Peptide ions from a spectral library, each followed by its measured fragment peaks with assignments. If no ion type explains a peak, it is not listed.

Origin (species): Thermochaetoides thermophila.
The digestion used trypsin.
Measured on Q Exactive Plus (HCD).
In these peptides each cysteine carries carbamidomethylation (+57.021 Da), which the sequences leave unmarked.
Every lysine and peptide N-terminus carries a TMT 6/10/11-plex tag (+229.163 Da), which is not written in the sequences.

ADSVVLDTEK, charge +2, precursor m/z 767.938
230.170 100 tag ion
273.211 13 a1+
301.207 22 b1+
376.275 59 y1+
416.233 71 b2+
503.265 32 b3+
505.317 10 y2+
574.336 17 a4+
602.333 60 b4+
606.364 90 y3+
701.402 59 b5+
721.392 33 y4+
814.486 34 b6+
834.476 52 y5+
929.512 84 b7+
933.542 50 y6+
1030.559 15 b8+
1032.617 18 y7+
1119.643 58 y8+
1159.602 20 b9+
1234.673 24 y9+
Reliability: confident